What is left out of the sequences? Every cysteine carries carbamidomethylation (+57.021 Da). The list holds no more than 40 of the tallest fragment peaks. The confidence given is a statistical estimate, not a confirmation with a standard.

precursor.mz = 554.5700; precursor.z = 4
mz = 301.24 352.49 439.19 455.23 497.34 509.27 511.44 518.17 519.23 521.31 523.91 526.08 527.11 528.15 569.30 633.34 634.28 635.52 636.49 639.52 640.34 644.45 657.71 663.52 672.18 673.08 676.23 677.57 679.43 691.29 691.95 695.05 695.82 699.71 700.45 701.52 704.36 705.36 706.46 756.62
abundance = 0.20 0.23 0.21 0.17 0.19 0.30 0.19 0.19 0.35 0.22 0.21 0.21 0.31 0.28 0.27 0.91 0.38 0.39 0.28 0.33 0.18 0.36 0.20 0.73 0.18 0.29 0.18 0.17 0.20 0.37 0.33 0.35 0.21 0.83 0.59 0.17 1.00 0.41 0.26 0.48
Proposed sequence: NIK[Label:13C(6)15N(2)]DQLDK[Label:13C(6)15N(2)]LGEQIAVIHEK[Label:13C(6)15N(2)] (doubtful, 30%)
Observed mass: 2214.251 Da
Assignments: 633.34 y5, 634.28 y5+i, 663.52 y17³⁺, 691.29 y12²⁺, 699.71 b12²⁺, 704.36 y6, 705.36 y6+i, 756.62 b13²⁺

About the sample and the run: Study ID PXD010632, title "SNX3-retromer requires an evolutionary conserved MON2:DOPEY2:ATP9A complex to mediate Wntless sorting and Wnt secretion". The biological material was derived from Homo sapiens. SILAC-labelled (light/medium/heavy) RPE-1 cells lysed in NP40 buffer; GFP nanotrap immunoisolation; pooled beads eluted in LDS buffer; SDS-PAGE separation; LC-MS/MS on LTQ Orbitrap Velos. Sample conditions: strain: RPE-1; material: cell lysate; extract: GFP nanotrap immunoprecipitation; silac channels: GFP (light), GFP-SNX3 (medium), GFP-SNX12 (heavy). Peptides were generated by digestion with trypsin. Run on LTQ Orbitrap Velos, fragmented with CID. Fragment m/z values are accurate only to about 0.5.